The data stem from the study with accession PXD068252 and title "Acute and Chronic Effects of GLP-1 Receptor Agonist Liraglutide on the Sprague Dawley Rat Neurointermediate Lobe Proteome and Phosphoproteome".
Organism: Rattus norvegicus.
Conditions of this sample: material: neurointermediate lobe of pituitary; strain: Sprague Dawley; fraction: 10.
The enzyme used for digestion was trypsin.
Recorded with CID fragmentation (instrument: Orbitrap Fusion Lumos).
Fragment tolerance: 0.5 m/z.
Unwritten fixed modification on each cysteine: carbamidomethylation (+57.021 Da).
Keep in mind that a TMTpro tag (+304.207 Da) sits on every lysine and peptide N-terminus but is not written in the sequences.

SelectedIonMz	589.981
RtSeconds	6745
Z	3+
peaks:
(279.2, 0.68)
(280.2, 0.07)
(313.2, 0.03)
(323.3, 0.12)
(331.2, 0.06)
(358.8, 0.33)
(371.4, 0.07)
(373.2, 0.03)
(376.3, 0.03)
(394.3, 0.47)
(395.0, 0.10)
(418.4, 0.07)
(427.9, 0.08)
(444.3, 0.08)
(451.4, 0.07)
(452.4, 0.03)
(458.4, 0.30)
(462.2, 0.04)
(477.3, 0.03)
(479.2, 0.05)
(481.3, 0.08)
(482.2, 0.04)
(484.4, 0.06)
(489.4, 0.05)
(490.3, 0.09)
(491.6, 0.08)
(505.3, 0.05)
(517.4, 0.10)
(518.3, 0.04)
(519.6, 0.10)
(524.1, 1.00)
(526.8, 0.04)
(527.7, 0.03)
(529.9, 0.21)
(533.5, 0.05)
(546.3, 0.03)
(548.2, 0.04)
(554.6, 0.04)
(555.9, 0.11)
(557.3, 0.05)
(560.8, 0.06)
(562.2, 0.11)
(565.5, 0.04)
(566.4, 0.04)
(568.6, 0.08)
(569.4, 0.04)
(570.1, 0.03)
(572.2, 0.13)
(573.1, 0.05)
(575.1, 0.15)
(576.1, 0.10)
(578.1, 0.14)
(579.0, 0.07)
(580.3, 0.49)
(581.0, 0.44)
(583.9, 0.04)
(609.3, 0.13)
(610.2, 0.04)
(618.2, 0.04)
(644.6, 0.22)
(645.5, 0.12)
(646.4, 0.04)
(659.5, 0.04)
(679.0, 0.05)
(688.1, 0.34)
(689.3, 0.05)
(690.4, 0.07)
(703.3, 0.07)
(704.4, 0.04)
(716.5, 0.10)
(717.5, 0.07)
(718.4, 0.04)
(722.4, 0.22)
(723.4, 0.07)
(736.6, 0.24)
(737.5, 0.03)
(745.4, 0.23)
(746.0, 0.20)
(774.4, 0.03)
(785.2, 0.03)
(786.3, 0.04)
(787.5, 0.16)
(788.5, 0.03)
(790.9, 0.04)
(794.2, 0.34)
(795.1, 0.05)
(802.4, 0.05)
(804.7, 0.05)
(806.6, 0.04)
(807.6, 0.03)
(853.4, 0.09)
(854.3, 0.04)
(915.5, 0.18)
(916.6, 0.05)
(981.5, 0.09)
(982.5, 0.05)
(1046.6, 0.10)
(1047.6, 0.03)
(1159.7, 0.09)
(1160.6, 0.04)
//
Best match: LVQAAQMLQSDPY
Probability correct: 99%
Monoisotopic mass: 1766.9198 Da
Explained intensity: 59%
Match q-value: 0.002
Protein: Vinculin (Vcl, P85972)
Location: 88-100
Observed mass: 1766.921 Da
Peptide ends: one end was not made by the enzyme
Labelled peaks: [(279.2, "y2"), (394.3, "y3"), (481.3, "y4"), (609.3, "y5"), (722.4, "y6"), (853.4, "y7"), (981.5, "y8"), (517.4, "b2"), (323.3, "b3++"), (716.5, "b4"), (358.8, "b4++"), (787.5, "b5"), (915.5, "b6"), (458.4, "b6++"), (1046.6, "b7"), (524.1, "b7++"), (1159.7, "b8"), (580.3, "b8++"), (644.6, "b9++"), (688.1, "b10++"), (745.4, "b11++"), (794.2, "b12++"), (736.6, "b11-H2O++"), (489.4, "a2"), (518.3, "b2 isotope"), (610.2, "y5 isotope"), (723.4, "y6 isotope"), (788.5, "b5 isotope"), (854.3, "y7 isotope"), (916.6, "b6 isotope"), (982.5, "y8 isotope"), (1047.6, "b7 isotope"), (1160.6, "b8 isotope")]